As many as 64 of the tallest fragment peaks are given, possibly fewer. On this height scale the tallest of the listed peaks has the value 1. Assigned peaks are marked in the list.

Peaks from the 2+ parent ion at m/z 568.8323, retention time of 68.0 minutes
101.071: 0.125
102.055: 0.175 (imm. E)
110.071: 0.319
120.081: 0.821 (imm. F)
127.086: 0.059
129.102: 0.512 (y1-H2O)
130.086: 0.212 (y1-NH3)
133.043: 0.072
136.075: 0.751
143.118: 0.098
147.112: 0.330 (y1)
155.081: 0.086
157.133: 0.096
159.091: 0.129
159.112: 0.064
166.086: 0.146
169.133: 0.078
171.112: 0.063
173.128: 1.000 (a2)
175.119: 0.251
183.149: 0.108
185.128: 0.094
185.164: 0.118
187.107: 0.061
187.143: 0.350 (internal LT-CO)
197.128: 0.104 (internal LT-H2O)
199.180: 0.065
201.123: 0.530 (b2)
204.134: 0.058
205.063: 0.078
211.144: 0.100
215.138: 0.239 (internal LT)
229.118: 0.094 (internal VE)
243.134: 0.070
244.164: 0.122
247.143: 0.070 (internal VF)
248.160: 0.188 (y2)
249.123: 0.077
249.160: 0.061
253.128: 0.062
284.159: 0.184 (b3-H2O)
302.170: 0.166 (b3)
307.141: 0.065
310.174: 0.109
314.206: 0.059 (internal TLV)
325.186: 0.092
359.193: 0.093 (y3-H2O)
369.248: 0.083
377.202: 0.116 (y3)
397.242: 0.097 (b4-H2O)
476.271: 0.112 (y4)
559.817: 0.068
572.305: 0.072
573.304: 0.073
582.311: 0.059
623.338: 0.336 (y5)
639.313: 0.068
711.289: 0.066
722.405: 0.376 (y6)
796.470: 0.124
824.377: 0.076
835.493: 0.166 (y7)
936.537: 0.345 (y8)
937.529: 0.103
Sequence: SLTLVFVETK
P(correct): 99%
Mods: none | Formula: C53H89N11O16 | Theoretical neutral mass: 1135.6489 Da | Mass error: +1.0 ppm | Matched intensity: 60% | Bond coverage: 8 of 9 | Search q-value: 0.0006 | Measured neutral mass: 1135.650 Da

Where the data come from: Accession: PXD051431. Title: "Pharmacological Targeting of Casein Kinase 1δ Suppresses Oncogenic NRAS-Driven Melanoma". Derived from Homo sapiens. Experimental condition: material: cells; treatment: bait: FLAG-S-USP46; extract: tandem affinity purification (anti-FLAG then S-protein). The digesting enzyme was trypsin. The peptide ions were fragmented by HCD; the mass spectrometer was Q Exactive.